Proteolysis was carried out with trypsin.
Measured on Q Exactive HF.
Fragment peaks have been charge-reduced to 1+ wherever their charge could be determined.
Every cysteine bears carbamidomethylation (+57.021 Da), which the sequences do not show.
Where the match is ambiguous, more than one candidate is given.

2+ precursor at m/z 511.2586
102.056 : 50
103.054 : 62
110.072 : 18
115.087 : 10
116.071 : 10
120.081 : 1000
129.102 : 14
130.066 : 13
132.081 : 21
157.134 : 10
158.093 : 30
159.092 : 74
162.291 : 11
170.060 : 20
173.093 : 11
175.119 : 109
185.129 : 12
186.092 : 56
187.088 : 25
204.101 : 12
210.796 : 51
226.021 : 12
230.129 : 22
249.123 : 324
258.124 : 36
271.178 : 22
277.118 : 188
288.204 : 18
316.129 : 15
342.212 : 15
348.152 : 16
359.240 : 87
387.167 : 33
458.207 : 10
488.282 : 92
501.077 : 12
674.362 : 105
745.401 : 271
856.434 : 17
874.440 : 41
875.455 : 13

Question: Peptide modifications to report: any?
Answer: No, none to report.

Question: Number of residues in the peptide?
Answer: The peptide has 8 residues.

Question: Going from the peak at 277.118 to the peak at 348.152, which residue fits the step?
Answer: Gap of 71.034 observed, consistent with residue mass 71.037 for alanine (A).

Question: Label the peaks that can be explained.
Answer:
y1 175.119
y2 288.204
y3 359.240
y4 488.282
y5 674.362
y6 745.401
y7 874.440
b2 277.118
b3 348.152
y1-NH3 158.093
y2-NH3 271.178
y3-NH3 342.212
y7-H2O 856.434
a2 249.123
int(AL-CO) 157.134
int(AL) 185.129
int(AW-CO) 230.129
int(AW) 258.124
int(WE) 316.129
int(EAW) 387.167
imm. E 102.056
imm. F 120.081
imm. W 159.092

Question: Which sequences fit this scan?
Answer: FEAWEALR, 99%

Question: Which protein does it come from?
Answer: Acyl-CoA-binding protein (H16_A2119, Q0K9V3), residues 58 to 65.

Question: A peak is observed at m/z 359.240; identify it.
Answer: The ion y3 gives the peak at m/z 359.240; it corresponds to the last 3 residues (ALR), charge 1+.

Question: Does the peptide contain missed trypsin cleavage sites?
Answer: None present.